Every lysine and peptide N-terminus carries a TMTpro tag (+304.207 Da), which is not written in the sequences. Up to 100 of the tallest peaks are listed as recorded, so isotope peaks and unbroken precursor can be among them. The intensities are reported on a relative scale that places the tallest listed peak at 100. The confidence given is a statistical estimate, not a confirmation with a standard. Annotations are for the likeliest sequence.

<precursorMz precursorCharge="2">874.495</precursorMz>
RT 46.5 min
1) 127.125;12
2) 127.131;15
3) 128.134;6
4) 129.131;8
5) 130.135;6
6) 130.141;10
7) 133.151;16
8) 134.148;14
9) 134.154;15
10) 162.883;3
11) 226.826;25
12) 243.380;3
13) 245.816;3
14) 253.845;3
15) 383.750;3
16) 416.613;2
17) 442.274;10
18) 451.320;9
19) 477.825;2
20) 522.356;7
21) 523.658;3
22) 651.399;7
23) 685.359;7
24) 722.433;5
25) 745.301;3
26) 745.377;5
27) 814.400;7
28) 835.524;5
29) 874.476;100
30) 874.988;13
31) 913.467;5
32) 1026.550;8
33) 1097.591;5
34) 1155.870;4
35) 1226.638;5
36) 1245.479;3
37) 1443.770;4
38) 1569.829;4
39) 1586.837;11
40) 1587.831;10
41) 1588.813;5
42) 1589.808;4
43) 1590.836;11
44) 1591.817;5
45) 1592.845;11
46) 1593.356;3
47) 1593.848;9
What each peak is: 451.320: y1 +K | 522.356: y2 +A | 651.399: y3 +E | 722.433: y4 +A | 835.524: y5 +L | 442.274: b1 +H | 685.359: b3 +QD | 814.400: b4 +E | 913.467: b5 +V | 1026.550: b6 +L | 1097.591: b7 +A | 1226.638: b8 +E | 127.125: tag reporter | 127.131: tag reporter | 128.134: tag reporter | 129.131: tag reporter | 130.135: tag reporter | 130.141: tag reporter | 133.151: tag reporter | 134.148: tag reporter | 134.154: tag reporter
First choice: HQDEVLAEAK
Probability correct: 99%
Modified residues: only the fixed ones; Theoretical neutral mass: 1746.9761 Da; Share of listed intensity explained: 42%; Cleavages seen: 8 of 9; Neutral mass: 1746.975 Da

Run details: Proteins were subjected to digestion with trypsin. Instrument: Orbitrap Fusion Lumos.